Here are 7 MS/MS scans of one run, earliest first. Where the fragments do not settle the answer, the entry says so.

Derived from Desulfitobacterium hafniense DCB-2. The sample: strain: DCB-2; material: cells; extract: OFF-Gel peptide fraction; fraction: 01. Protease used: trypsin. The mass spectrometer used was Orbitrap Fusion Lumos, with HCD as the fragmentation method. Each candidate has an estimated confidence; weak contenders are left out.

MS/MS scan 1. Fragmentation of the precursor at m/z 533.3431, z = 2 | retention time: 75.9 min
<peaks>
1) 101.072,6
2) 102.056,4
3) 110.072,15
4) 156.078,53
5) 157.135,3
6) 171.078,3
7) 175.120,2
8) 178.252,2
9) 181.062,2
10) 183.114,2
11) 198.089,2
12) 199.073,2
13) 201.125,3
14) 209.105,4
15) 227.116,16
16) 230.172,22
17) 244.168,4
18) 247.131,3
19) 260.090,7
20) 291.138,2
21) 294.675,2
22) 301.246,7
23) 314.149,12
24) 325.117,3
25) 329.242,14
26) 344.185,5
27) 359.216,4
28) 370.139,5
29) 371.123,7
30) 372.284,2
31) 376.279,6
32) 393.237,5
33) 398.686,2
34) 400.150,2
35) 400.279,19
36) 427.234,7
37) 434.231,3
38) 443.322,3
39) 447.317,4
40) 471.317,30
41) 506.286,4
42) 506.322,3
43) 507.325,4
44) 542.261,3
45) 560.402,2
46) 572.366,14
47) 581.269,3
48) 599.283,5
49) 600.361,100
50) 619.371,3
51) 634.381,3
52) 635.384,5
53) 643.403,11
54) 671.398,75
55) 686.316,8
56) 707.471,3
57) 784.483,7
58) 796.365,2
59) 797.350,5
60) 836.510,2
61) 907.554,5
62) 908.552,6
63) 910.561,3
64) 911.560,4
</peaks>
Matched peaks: no assignments
Match: none found

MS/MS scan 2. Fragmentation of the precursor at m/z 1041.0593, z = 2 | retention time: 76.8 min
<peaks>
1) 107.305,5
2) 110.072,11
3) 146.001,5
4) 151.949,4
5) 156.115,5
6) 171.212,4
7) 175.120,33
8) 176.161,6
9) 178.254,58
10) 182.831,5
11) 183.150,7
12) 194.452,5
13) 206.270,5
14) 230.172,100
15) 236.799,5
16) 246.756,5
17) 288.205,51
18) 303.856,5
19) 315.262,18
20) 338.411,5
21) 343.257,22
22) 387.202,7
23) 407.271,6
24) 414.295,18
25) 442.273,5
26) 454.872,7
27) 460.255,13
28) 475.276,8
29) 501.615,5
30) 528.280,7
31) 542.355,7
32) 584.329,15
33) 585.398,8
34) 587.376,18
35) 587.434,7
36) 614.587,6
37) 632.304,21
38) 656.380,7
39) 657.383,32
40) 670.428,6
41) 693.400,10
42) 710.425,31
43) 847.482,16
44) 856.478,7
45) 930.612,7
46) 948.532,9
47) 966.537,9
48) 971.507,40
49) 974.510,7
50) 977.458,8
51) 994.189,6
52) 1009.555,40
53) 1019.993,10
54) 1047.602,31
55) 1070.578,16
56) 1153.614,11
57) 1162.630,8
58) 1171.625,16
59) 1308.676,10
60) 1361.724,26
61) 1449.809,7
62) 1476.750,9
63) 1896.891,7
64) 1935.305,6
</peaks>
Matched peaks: no assignments
Match: unknown

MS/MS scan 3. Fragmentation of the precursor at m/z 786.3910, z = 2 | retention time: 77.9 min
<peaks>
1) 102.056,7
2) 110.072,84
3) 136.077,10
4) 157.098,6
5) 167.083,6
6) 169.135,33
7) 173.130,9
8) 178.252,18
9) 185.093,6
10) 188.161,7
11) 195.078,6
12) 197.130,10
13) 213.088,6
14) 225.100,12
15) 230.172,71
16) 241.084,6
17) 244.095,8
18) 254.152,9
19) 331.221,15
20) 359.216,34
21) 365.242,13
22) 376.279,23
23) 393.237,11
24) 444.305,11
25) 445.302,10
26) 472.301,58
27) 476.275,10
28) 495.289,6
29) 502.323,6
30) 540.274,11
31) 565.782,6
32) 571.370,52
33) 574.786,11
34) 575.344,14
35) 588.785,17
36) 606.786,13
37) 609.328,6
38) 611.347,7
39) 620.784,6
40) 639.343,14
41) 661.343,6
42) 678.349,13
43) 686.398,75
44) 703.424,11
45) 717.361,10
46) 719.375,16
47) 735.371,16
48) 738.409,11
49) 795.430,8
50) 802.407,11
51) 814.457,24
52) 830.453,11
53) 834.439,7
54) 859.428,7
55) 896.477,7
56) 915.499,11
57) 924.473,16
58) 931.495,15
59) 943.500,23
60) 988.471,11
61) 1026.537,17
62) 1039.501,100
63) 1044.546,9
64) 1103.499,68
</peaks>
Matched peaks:
- 393.237: b1 +[TMT6plex]-Y
- 540.274: b2 +M[Oxidation]
- 639.343: b3 +V
- 802.407: b4 +Y
- 859.428: b5 +G
- 988.471: b6 +E
- 1103.499: b7 +D
- 620.784: b8^2 +H
- 102.056: y1-H2O
- 476.275: b2-CH4SO
- 575.344: b3-CH4SO
- 738.409: b4-CH4SO
- 795.430: b5-CH4SO
- 924.473: b6-CH4SO
- 1039.501: b7-CH4SO
- 365.242: a1
- 611.347: a3
- 110.072: immonium H
- 136.077: immonium Y
- 230.172: whole tag
Match: [TMT6plex]-YM[Oxidation]VYGEDHIVT (85%); alternatively other (15%)
Monoisotopic mass: 1570.7540 Da; Matched intensity: 42%; Cleavages seen: 8 of 10; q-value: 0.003; Species: Desulfitobacterium hafniense; Residues whose order the peaks leave open: I9-T11

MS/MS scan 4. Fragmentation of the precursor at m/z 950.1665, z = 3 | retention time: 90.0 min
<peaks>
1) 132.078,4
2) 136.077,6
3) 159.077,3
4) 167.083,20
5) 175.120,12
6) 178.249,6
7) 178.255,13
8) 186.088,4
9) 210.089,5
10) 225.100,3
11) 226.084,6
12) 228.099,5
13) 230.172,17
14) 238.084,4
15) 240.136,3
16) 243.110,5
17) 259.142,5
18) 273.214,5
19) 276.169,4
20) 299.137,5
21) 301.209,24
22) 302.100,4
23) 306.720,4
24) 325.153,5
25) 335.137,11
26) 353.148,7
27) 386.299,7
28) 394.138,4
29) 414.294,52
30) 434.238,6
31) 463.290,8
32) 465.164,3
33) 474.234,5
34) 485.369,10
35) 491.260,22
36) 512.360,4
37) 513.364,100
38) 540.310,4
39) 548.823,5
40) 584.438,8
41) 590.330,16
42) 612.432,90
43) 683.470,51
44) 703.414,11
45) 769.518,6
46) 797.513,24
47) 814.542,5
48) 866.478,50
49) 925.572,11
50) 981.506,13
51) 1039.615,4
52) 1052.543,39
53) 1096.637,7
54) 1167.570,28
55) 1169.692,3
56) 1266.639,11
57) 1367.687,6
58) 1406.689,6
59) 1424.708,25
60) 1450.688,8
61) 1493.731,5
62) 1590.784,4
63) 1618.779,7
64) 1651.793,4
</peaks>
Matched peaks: no assignments
Match: unassigned

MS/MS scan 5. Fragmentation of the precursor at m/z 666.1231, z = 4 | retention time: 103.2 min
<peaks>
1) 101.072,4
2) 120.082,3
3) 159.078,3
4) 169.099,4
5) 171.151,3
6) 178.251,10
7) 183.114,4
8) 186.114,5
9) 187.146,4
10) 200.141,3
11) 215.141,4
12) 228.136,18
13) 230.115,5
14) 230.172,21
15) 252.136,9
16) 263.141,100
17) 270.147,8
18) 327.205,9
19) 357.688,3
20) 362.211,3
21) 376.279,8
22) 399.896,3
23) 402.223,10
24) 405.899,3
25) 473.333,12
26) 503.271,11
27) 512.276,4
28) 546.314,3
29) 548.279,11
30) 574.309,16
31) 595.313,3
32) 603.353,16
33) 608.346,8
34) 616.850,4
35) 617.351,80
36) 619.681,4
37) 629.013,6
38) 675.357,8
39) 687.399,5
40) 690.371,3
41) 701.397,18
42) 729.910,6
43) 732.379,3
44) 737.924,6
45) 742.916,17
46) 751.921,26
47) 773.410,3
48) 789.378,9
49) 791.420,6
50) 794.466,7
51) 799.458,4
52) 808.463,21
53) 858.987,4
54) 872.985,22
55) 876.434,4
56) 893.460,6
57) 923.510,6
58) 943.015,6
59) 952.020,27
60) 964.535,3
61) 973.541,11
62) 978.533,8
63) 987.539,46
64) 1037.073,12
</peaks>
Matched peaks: no assignments
Match: unknown

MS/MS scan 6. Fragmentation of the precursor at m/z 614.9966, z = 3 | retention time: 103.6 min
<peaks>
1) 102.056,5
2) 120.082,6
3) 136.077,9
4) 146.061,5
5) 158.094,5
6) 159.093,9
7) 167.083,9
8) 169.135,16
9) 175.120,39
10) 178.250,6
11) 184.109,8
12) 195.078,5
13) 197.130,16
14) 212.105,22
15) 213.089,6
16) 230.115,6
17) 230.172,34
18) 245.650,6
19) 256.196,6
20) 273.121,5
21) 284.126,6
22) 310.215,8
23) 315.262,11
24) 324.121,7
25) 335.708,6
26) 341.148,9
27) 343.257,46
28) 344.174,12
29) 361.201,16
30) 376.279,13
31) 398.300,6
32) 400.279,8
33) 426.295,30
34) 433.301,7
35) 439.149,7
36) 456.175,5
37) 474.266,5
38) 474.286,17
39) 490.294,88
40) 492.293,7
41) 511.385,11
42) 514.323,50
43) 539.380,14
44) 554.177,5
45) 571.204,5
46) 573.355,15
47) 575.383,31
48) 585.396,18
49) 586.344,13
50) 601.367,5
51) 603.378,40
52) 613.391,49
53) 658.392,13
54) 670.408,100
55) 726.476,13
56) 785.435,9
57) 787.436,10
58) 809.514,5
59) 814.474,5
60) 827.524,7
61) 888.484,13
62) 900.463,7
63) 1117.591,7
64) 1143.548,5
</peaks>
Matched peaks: no assignments
Match: no reliable match

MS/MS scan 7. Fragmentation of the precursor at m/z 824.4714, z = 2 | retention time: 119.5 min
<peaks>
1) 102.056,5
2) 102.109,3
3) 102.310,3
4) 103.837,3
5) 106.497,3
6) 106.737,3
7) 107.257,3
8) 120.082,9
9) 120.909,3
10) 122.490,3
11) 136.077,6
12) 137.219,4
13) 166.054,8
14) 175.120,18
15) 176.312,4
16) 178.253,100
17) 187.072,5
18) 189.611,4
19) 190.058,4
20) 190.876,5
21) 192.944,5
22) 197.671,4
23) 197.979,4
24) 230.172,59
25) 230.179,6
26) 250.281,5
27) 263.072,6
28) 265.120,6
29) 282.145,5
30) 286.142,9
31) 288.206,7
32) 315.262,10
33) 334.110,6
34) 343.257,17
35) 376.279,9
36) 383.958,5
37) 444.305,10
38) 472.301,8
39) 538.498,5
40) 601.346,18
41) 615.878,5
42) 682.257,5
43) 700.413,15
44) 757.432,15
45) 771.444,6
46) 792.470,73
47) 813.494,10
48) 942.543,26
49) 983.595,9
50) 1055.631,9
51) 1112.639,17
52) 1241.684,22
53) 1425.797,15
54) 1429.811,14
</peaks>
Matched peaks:
- 175.120: y1 +R
- 288.206: y2 +L
- 343.257: b1 +[TMT6plex]-I
- 472.301: b2 +E
- 601.346: b3 +E
- 700.413: b4 +V
- 813.494: b5 +L
- 942.543: b6 +E
- 1055.631: b7 +L
- 771.444: y7-CH4SO
- 983.595: y9-CH4SO
- 1112.639: y10-CH4SO
- 1241.684: y11-CH4SO
- 315.262: a1
- 444.305: a2
- 792.470: prec-CH4SO^2
- 102.056: immonium E
- 230.172: whole tag
Match: [TMT6plex]-IEEVLELTGM[Oxidation]LR (95%)
Monoisotopic mass: 1646.9116 Da; Matched intensity: 53%; Cleavages seen: 9 of 11; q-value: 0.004; Species: Desulfitobacterium hafniense; Residues whose order the peaks leave open: T8-M10